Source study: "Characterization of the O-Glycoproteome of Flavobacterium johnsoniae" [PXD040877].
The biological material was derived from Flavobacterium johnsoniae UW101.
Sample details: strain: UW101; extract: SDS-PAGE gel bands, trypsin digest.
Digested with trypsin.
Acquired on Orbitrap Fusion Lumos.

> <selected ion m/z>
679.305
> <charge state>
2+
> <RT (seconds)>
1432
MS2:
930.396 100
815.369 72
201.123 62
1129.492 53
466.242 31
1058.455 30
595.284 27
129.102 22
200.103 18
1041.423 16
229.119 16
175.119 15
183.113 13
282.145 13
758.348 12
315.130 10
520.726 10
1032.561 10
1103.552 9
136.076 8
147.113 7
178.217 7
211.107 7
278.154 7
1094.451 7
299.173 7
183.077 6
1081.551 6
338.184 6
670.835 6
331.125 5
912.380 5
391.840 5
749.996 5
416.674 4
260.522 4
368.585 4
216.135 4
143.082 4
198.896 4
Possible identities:
#1 EVAQDGYEGAYR (99%)
Bonds covered: 9 of 11
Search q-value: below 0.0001
From protein: PKD domain containing protein (Fjoh_2080, A5FI55)
Species: Flavobacterium johnsoniae
Neutral mass: 1356.595 Da
Matched peaks: 175.12 y1, 338.18 y2, 466.24 y4, 595.28 y5, 758.35 y6, 815.37 y7, 930.40 y8, 1058.46 y9, 1129.49 y10, 229.12 b2, 912.38 y8-18, 1041.42 y9-17, 520.73 y9-18(2+), 211.11 b2-18, 282.15 b3-18, 201.12 a2, 200.10 int. AQ, 299.17 int. VAQ, 315.13 int. AQD, 136.08 imm. Y